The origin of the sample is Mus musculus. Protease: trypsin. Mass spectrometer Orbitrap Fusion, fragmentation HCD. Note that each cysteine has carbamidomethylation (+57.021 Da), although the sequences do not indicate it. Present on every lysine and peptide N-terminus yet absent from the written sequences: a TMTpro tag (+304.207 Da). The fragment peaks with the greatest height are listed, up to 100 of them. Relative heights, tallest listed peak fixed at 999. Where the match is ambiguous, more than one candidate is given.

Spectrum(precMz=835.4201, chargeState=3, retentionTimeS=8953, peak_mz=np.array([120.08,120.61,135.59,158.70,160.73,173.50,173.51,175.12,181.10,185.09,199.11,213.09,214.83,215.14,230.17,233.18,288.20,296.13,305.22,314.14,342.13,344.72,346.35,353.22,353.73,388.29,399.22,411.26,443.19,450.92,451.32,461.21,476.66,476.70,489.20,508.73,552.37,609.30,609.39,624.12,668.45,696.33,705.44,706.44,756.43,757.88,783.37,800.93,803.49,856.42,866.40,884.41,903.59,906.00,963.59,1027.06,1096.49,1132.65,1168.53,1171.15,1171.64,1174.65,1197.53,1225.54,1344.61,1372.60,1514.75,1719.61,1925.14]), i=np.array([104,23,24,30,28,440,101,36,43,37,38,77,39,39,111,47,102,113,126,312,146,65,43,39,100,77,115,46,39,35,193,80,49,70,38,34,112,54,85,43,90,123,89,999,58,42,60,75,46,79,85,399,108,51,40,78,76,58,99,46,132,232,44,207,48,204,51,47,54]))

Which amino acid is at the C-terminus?
K (lysine).

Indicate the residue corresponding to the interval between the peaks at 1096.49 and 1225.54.
Gap 129.05: glutamate (E), residue mass 129.04.

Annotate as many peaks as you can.
451.32 (y1), 552.37 (y2), 609.39 (y3), 706.44 (y4), 353.73 (y4²⁺), 1132.65 (y8), 609.30 (b3), 696.33 (b4), 783.37 (b5), 884.41 (b6), 1096.49 (b8), 1225.54 (b9), 1372.60 (b10), 344.72 (y4-H2O²⁺), 866.40 (b6-H2O), 856.42 (a6), 1197.53 (a9), 1344.61 (a10), 181.10 (int(TP-H2O)), 185.09 (int(PD-CO)), 199.11 (int(TP)), 213.09 (int(PD)), 296.13 (int(TPD-H2O)), 314.14 (int(TPD)), 342.13 (int(PDE)), 461.21 (int(FPTD)), 489.20 (int(PDEF)), 120.08 (F immonium), 305.22 (intact tag)

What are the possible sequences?
SCGSSTPDEFPTDIPGTK
ID confidence: 99%
Not ruled out: -

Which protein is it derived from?
Eukaryotic translation initiation factor 2 subunit 3, X-linked (Eif2s3x, Q9Z0N1), residues 104 to 121.